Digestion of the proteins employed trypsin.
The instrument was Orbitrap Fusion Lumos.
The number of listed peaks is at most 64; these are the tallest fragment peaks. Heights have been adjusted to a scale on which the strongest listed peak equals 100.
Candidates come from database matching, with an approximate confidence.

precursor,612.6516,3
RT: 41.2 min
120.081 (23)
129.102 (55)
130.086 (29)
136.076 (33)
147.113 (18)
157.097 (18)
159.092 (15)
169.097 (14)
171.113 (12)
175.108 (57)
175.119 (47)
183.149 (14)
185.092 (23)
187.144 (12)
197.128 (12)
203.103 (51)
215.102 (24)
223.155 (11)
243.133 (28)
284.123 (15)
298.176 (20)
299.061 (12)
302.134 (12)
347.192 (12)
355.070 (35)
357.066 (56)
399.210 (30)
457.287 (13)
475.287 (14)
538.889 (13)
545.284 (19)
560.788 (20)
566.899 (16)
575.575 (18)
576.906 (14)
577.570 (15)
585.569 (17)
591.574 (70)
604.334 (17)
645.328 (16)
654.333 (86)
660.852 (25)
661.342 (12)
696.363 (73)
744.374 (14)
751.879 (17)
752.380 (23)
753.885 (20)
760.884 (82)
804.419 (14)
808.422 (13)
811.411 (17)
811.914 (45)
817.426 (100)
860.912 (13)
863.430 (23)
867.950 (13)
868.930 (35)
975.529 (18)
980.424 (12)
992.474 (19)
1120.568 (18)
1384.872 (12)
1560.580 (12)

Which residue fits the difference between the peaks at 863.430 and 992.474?
The gap equals 129.044 and corresponds to glutamate (E), which has a residue mass of 129.043.

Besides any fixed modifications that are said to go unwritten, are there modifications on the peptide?
Yes (carbamidomethylation on C11).

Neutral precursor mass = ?
The expression (m/z − 1.00728) × 3 evaluates to 1834.933 Da.

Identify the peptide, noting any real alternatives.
{"TTLEATVKELC(cam)DKAEK": "99%"}

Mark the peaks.
147.113: y1
347.192: y3
475.287: y4
863.430: y7
992.474: y8
1120.568: y9
560.788: y9++
660.852: y11++
696.363: y12++
760.884: y13++
817.426: y14++
545.284: y14+++
867.950: y15++
203.103: b2
129.102: y1-H2O
130.086: y1-NH3
751.879: y13-H2O++
808.422: y14-H2O++
185.092: b2-H2O
298.176: b3-H2O
175.108: a2
284.123: internal EAT-H2O
302.134: internal EAT
752.380: y13-H2O++ M+1